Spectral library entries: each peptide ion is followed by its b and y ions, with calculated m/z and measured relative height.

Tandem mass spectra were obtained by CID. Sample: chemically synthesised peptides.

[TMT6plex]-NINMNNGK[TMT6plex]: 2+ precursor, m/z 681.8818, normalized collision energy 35
- 331.195 <1> = y4²⁺
- 344.213 <79> = b1
- 376.276 <14> = y1
- 433.297 <31> = y2
- 457.297 <45> = b2
- 547.340 <26> = y3
- 571.340 <53> = b3
- 661.383 <58> = y4
- 702.381 <24> = b4
- 792.424 <47> = y5
- 816.424 <29> = b5
- 906.466 <100> = y6
- 930.466 <21> = b6
- 987.488 <13> = b7
- 1019.551 <40> = y7

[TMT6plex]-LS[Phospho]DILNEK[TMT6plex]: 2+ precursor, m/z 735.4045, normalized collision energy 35
- 343.254 <20> = b1
- 376.276 <87> = y1
- 423.268 <4> = y5²⁺
- 505.318 <28> = y2
- 510.253 <13> = b2
- 564.281 <8> = y7²⁺
- 619.361 <63> = y3
- 625.280 <50> = b3
- 738.364 <3> = b4
- 845.529 <100> = y5
- 851.448 <21> = b5
- 960.556 <55> = y6
- 965.491 <12> = b6
- 1094.533 <20> = b7
- 1127.555 <7> = y7

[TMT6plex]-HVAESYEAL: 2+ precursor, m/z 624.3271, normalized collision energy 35
- 377.208 <2> = b5²⁺
- 458.740 <4> = b6²⁺
- 466.298 <2> = b2
- 495.245 <1> = y4
- 523.261 <68> = b7²⁺
- 537.335 <3> = b3
- 558.780 <100> = b8²⁺
- 582.277 <1> = y5
- 666.377 <6> = b4
- 753.409 <5> = b5
- 916.473 <6> = b6
- 1045.515 <5> = b7

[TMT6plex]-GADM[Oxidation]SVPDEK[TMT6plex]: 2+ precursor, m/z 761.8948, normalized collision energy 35
- 376.276 <20> = y1
- 473.256 <80> = b3
- 505.318 <100> = y2
- 707.323 <10> = b5
- 717.398 <80> = y4
- 806.392 <40> = b6
- 1018.471 <70> = b8
- 1050.534 <40> = y7
- 1147.514 <10> = b9

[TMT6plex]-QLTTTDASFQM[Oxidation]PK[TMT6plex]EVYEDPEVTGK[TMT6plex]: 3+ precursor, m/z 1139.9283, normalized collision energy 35
- 534.345 <3> = y3
- 572.361 <3> = b3
- 633.413 <3> = y4
- 859.509 <80> = y6
- 889.483 <23> = b6
- 960.520 <7> = b7
- 962.516 <3> = b13²⁺
- 974.536 <23> = y7
- 1027.037 <7> = b14²⁺
- 1047.552 <7> = b8
- 1048.553 <7> = y14²⁺
- 1076.572 <20> = b15²⁺
- 1103.578 <33> = y8
- 1112.582 <20> = y15²⁺
- 1222.625 <7> = b17²⁺
- 1265.151 <27> = y18²⁺
- 1266.641 <10> = y9
- 1280.138 <100> = b18²⁺
- 1322.679 <7> = b10
- 1365.710 <7> = y10
- 1393.186 <3> = b20²⁺
- 1423.712 <3> = y21²⁺
- 1442.720 <7> = b21²⁺
- 1469.714 <7> = b11
- 1474.236 <7> = y22²⁺
- 1494.753 <3> = y11
- 1530.778 <7> = y23²⁺